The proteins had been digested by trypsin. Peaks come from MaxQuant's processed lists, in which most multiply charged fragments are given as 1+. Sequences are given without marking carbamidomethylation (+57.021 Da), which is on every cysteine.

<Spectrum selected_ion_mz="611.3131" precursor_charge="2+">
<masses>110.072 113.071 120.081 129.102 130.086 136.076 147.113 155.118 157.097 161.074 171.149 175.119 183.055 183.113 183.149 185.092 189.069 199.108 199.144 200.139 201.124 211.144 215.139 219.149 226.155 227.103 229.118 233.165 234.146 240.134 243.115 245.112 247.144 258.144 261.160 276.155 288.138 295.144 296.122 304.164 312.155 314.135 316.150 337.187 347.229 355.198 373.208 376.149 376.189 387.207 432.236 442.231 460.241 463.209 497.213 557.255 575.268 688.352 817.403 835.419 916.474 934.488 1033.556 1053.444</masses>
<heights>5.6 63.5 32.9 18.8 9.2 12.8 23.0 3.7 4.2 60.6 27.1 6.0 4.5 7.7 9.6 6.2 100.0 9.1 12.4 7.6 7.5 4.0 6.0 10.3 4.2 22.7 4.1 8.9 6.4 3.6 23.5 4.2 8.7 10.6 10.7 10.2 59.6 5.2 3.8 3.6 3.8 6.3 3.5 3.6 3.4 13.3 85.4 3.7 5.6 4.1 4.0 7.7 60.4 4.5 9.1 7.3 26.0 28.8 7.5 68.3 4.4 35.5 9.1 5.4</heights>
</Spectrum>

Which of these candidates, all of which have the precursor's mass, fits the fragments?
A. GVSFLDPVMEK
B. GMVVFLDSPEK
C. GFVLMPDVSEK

Answer: B
Matched ions (b and y): 3 for A, 12 for B and 3 for C.

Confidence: 99%
Peaks accounted for: 120.08 (immonium F), 129.10 (y1-H2O), 130.09 (y1-NH3), 147.11 (y1), 157.10 (internal SP-CO), 161.07 (a2), 171.15 (internal VV-CO), 185.09 (internal SP), 189.07 (b2), 199.11 (internal PE-CO), 199.14 (internal VV), 201.12 (internal LD-CO), 219.15 (internal VF-CO), 227.10 (internal PE), 229.12 (internal LD), 233.17 (internal FL-CO), 247.14 (internal VF), 258.14 (y2-H2O), 261.16 (internal FL), 276.16 (y2), 288.14 (b3), 296.12 (internal SPE-H2O), 314.14 (internal SPE), 316.15 (internal LDS), 355.20 (y3-H2O), 373.21 (y3), 376.19 (internal FLD), 387.21 (b4), 442.23 (y4-H2O), 460.24 (y4), 557.26 (y5-H2O), 575.27 (y5), 688.35 (y6), 817.40 (y7-H2O), 835.42 (y7), 916.47 (y8-H2O), 934.49 (y8), 1033.56 (y9)